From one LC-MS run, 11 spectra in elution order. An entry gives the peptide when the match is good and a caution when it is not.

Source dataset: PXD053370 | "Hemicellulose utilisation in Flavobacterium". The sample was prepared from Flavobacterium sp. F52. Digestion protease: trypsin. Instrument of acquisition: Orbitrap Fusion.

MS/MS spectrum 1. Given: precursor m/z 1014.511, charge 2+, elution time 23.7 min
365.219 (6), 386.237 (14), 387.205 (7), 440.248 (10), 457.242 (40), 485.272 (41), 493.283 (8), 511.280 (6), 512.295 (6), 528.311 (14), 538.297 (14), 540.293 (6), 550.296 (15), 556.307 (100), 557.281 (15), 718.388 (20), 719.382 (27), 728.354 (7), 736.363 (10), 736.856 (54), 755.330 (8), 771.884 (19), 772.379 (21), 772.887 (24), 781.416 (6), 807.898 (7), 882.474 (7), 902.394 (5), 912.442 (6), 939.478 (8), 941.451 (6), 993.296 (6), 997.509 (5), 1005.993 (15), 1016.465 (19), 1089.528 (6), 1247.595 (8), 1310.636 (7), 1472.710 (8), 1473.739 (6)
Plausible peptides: {"VSNIAAPQTGGQGQ[Deamidated]PAGGAFAK": "50%", "VSNIAAPQTGGQ[Deamidated]GQPAGGAFAK": "40%"}
Annotated peaks (best match):
365.219 6 y3
386.237 14 ?
387.205 7 ?
440.248 10 ?
457.242 40 ?
485.272 41 b5
493.283 8 y5
511.280 6 ?
512.295 6 ?
528.311 14 a6
538.297 14 b6-H2O
540.293 6 ?
550.296 15 y6
556.307 100 b6
557.281 15 ?
718.388 20 y8
719.382 27 ?
728.354 7 y16-NH3++
736.363 10 ?
736.856 54 y16++
755.330 8 ?
771.884 19 ?
772.379 21 y17++
772.887 24 y17++ iso1
781.416 6 b8
807.898 7 y18++
882.474 7 b9
902.394 5 ?
912.442 6 y20-H2O++
939.478 8 b10
941.451 6 ?
993.296 6 ?
997.509 5 ?
1005.993 15 p-NH3++
1016.465 19 ?
1089.528 6 y12
1247.595 8 y14
1310.636 7 b14
1472.710 8 y16
1473.739 6 ?

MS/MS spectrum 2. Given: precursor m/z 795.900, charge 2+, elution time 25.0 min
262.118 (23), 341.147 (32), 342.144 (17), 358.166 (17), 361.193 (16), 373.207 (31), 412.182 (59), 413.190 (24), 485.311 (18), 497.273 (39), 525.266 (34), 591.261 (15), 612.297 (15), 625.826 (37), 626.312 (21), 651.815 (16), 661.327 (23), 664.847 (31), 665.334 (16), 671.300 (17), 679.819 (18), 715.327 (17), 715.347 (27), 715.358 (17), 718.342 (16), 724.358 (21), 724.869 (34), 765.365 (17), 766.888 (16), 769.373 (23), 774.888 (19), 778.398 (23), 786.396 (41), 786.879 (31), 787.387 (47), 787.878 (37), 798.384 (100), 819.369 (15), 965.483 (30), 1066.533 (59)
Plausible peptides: {"[Delta:H(2)C(2)]-AQDAITAMRPYAEK": "40%"}
Annotated peaks:
262.118 23 ?
341.147 32 b3
342.144 17 ?
358.166 17 ?
361.193 16 ?
373.207 31 ?
412.182 59 b4
413.190 24 ?
485.311 18 ?
497.273 39 a5
525.266 34 b5
591.261 15 ?
612.297 15 ?
625.826 37 y11++
626.312 21 b6
651.815 16 ?
661.327 23 ?
664.847 31 ?
665.334 16 ?
671.300 17 ?
679.819 18 ?
715.327 17 ?
715.347 27 ?
715.358 17 ?
718.342 16 ?
724.358 21 ?
724.869 34 ?
765.365 17 ?
766.888 16 ?
769.373 23 ?
774.888 19 ?
778.398 23 ?
786.396 41 ?
786.879 31 ?
787.387 47 p-NH3++
787.878 37 ?
798.384 100 ?
819.369 15 ?
965.483 30 y8
1066.533 59 y9

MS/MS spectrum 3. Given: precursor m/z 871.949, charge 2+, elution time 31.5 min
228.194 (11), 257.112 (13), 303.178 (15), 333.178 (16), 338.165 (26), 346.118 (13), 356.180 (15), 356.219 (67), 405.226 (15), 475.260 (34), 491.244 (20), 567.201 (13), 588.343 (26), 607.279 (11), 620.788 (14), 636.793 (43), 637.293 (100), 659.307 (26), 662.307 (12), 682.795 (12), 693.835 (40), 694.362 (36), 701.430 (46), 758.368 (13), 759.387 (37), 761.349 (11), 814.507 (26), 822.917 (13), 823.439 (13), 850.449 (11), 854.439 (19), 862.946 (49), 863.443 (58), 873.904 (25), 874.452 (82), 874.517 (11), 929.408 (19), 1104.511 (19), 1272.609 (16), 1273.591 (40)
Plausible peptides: {"[Delta:H(2)C(2)]-VTEYSADHIIIATGAR": "40%"}
Annotated peaks:
228.194 11 ?
257.112 13 ?
303.178 15 y3
333.178 16 ?
338.165 26 b3-H2O
346.118 13 ?
356.180 15 b3
356.219 67 ?
405.226 15 ?
475.260 34 y5
491.244 20 ?
567.201 13 ?
588.343 26 y6
607.279 11 ?
620.788 14 ?
636.793 43 ?
637.293 100 ?
659.307 26 b6-H2O
662.307 12 ?
682.795 12 ?
693.835 40 ?
694.362 36 y13++
701.430 46 y7
758.368 13 ?
759.387 37 ?
761.349 11 ?
814.507 26 y8
822.917 13 ?
823.439 13 ?
850.449 11 ?
854.439 19 ?
862.946 49 p-H2O++
863.443 58 p-NH3++
873.904 25 ?
874.452 82 ?
874.517 11 ?
929.408 19 b8
1104.511 19 ?
1272.609 16 ?
1273.591 40 ?

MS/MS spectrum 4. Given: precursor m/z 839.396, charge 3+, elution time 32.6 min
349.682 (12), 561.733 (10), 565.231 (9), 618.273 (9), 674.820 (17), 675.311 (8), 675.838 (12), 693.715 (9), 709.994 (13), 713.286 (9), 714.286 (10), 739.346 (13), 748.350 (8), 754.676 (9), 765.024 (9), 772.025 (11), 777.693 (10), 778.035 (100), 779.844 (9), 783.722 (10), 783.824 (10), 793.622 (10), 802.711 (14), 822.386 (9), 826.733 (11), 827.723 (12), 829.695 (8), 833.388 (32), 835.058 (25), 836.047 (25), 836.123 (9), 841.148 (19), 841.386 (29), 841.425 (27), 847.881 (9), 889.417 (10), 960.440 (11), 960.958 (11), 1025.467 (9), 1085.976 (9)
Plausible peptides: {"SPHEFDAGGHSLLQNTTNFDISK picked at isotope +1": "30%", "SPHEFDAGGHSLLQ[Deamidated]NTTNFDISK": "10%", "SPHEFDAGGHSLLQN[Deamidated]TTNFDISK": "5%", "SPHEFDAGGHSLLQNTTN[Deamidated]FDISK": "5%"}
Annotated peaks (best match):
349.682 12 ?
561.733 10 b11++
565.231 9 ?
618.273 9 b12++
674.820 17 b13++
675.311 8 ?
675.838 12 ?
693.715 9 ?
709.994 13 ?
713.286 9 b6
714.286 10 b6 iso1
739.346 13 ?
748.350 8 ?
754.676 9 ?
765.024 9 ?
772.025 11 ?
777.693 10 ?
778.035 100 ?
779.844 9 ?
783.722 10 ?
783.824 10 ?
793.622 10 ?
802.711 14 ?
822.386 9 ?
826.733 11 ?
827.723 12 ?
829.695 8 ?
833.388 32 p-NH3+++
835.058 25 ?
836.047 25 ?
836.123 9 ?
841.148 19 ?
841.386 29 ?
841.425 27 ?
847.881 9 ?
889.417 10 ?
960.440 11 ?
960.958 11 ?
1025.467 9 ?
1085.976 9 ?

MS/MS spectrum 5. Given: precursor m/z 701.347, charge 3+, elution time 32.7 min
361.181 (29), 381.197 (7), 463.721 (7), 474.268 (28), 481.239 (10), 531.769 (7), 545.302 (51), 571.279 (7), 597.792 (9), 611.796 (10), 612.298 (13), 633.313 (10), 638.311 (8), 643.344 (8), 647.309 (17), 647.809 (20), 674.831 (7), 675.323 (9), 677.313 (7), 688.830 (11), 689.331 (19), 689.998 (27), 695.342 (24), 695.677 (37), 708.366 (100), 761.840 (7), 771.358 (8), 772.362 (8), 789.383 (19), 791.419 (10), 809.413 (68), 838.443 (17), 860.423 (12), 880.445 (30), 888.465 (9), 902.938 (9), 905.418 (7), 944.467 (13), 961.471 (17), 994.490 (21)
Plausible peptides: {"FKNNN[Deamidated]GIATFNATYALGER": "70%", "FKNN[Deamidated]NGIATFNATYALGER": "10%", "FKN[Deamidated]NNGIATFNATYALGER": "10%"}
Annotated peaks (best match):
361.181 29 y3
381.197 7 ?
463.721 7 ?
474.268 28 y4
481.239 10 b9++
531.769 7 ?
545.302 51 y5
571.279 7 y10++
597.792 9 ?
611.796 10 b11++
612.298 13 b11++ iso1
633.313 10 ?
638.311 8 b12-H2O++
643.344 8 ?
647.309 17 b12++
647.809 20 b12++ iso1
674.831 7 ?
675.323 9 ?
677.313 7 ?
688.830 11 b13-H2O++
689.331 19 ?
689.998 27 ?
695.342 24 p-H2O+++
695.677 37 p-NH3+++
708.366 100 y6
761.840 7 ?
771.358 8 ?
772.362 8 b7-NH3
789.383 19 b7
791.419 10 ?
809.413 68 y7
838.443 17 ?
860.423 12 b8
880.445 30 y8
888.465 9 ?
902.938 9 ?
905.418 7 y17-NH3++
944.467 13 ?
961.471 17 b9
994.490 21 y9

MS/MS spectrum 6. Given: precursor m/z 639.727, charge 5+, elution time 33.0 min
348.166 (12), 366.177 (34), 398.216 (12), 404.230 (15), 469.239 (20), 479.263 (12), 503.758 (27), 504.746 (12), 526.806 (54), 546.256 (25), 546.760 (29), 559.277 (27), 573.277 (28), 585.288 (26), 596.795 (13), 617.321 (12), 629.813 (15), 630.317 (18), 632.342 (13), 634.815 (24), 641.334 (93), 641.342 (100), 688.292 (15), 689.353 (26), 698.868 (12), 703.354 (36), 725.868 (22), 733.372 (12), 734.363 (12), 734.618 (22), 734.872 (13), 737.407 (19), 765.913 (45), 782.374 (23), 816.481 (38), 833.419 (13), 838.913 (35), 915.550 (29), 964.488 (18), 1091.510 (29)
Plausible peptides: {"FIHTIQHEYVHILN[Deamidated]QTKPFDEQAWAK": "75%", "FIHTIQHEYVHILNQ[Deamidated]TKPFDEQAWAK": "10%"}
Annotated peaks (best match):
348.166 12 ?
366.177 34 ?
398.216 12 b3
404.230 15 y3
469.239 20 b11+++
479.263 12 int HILN[Deamidated]
503.758 27 b8++
504.746 12 ?
526.806 54 ?
546.256 25 y9++
546.760 29 y9++ iso1
559.277 27 ?
573.277 28 ?
585.288 26 b9++
596.795 13 ?
617.321 12 ?
629.813 15 ?
630.317 18 ?
632.342 13 ?
634.815 24 b10++
641.334 93 ?
641.342 100 ?
688.292 15 int PFDEQA
689.353 26 ?
698.868 12 ?
703.354 36 b11++
725.868 22 ?
733.372 12 ?
734.363 12 ?
734.618 22 ?
734.872 13 ?
737.407 19 ?
765.913 45 ?
782.374 23 y13++
816.481 38 ?
833.419 13 ?
838.913 35 y14++
915.550 29 ?
964.488 18 ?
1091.510 29 y9

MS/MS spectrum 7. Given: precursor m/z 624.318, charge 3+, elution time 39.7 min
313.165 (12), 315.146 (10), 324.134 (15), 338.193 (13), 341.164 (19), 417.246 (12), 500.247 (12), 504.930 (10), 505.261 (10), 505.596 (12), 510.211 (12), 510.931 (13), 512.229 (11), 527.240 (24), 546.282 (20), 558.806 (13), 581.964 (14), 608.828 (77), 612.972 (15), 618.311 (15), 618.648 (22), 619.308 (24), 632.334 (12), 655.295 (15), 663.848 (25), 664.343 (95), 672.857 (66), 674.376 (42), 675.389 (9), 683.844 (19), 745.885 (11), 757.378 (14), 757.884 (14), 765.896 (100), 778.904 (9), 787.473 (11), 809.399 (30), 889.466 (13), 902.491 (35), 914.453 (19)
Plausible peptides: {"[Delta:H(2)C(2)]-QWWQTNVDIKELER": "80%"}
Annotated peaks:
313.165 12 a2
315.146 10 int WQ
324.134 15 b2-NH3
338.193 13 ?
341.164 19 b2
417.246 12 y3
500.247 12 ?
504.930 10 ?
505.261 10 ?
505.596 12 ?
510.211 12 b3-NH3
510.931 13 y12+++
512.229 11 ?
527.240 24 b3
546.282 20 y4
558.806 13 ?
581.964 14 ?
608.828 77 y10++
612.972 15 ?
618.311 15 p-H2O+++
618.648 22 p-NH3+++
619.308 24 ?
632.334 12 ?
655.295 15 b4
663.848 25 y11-H2O++
664.343 95 y11-NH3++
672.857 66 y11++
674.376 42 y5
675.389 9 ?
683.844 19 ?
745.885 11 ?
757.378 14 y12-NH3++
757.884 14 y12-NH3++ iso1
765.896 100 y12++
778.904 9 ?
787.473 11 y6
809.399 30 ?
889.466 13 ?
902.491 35 y7
914.453 19 ?

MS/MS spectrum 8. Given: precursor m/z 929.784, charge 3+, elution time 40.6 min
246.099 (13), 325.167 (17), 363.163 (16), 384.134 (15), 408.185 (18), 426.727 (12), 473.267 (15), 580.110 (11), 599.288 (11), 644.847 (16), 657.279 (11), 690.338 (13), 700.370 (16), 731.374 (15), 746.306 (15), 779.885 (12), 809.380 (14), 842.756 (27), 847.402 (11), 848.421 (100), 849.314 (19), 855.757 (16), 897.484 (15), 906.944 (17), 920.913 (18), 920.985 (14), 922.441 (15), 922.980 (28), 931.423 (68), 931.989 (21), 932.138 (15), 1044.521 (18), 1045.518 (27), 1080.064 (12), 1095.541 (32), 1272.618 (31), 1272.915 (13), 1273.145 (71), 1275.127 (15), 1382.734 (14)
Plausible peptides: none found

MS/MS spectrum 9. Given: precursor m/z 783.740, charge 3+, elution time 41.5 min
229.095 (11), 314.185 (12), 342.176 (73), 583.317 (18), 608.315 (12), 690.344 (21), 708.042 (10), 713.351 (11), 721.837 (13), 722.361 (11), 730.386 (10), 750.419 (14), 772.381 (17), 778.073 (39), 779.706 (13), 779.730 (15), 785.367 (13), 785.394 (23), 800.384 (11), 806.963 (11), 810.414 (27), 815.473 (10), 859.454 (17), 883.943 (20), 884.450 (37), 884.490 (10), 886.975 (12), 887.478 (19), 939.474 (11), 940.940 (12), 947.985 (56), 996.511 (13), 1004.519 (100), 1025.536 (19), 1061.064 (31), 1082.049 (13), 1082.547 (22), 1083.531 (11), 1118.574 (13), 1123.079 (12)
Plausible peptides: {"NNILQFLQYNELN[Deamidated]GGQNLKK": "65%", "NNILQFLQYNELNGGQN[Deamidated]LKK": "15%"}
Annotated peaks (best match):
229.095 11 b2
314.185 12 a3
342.176 73 b3
583.317 18 b5
608.315 12 y11++
690.344 21 ?
708.042 10 ?
713.351 11 b6-NH3
721.837 13 ?
722.361 11 ?
730.386 10 b6
750.419 14 ?
772.381 17 ?
778.073 39 p-NH3+++
779.706 13 ?
779.730 15 ?
785.367 13 ?
785.394 23 ?
800.384 11 ?
806.963 11 ?
810.414 27 y14++
815.473 10 ?
859.454 17 y8
883.943 20 y15++
884.450 37 y15++ iso1
884.490 10 ?
886.975 12 ?
887.478 19 ?
939.474 11 y16-NH3++
940.940 12 ?
947.985 56 y16++
996.511 13 ?
1004.519 100 y17++
1025.536 19 ?
1061.064 31 y18++
1082.049 13 ?
1082.547 22 ?
1083.531 11 ?
1118.574 13 ?
1123.079 12 ?

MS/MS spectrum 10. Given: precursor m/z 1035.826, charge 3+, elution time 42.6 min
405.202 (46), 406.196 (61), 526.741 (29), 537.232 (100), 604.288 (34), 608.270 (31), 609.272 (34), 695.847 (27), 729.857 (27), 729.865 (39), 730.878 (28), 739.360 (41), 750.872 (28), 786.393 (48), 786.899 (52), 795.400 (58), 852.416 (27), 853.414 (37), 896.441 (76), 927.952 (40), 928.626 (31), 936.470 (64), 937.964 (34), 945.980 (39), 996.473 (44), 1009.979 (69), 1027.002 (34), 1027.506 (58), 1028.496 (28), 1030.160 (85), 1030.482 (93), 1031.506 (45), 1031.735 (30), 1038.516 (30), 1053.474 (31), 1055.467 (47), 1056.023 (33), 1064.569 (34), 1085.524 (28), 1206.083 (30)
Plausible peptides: {"LKEQMASMTANIASLNSVYGGMLSAMSN[Deamidated]KG": "50%"}
Annotated peaks:
405.202 46 ?
406.196 61 y4
526.741 29 ?
537.232 100 y5
604.288 34 ?
608.270 31 y6
609.272 34 ?
695.847 27 ?
729.857 27 b14-H2O++
729.865 39 ?
730.878 28 ?
739.360 41 ?
750.872 28 ?
786.393 48 b15-H2O++
786.899 52 b15-NH3++
795.400 58 b15++
852.416 27 b16++
853.414 37 ?
896.441 76 ?
927.952 40 ?
928.626 31 ?
936.470 64 b18-H2O++
937.964 34 ?
945.980 39 ?
996.473 44 ?
1009.979 69 ?
1027.002 34 b19++
1027.506 58 b19++ iso1
1028.496 28 ?
1030.160 85 p-NH3+++
1030.482 93 ?
1031.506 45 ?
1031.735 30 ?
1038.516 30 ?
1053.474 31 y11
1055.467 47 ?
1056.023 33 ?
1064.569 34 ?
1085.524 28 y22-NH3++
1206.083 30 b23++

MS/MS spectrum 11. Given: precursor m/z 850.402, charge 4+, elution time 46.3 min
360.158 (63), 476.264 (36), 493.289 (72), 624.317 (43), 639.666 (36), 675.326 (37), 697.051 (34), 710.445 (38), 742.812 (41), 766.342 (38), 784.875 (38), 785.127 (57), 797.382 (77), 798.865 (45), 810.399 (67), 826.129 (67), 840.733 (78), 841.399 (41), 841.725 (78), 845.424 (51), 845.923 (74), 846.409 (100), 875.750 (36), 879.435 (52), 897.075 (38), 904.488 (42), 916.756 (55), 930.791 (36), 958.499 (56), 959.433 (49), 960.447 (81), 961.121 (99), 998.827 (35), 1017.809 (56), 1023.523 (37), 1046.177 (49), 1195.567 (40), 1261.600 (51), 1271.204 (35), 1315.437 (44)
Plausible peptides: not identified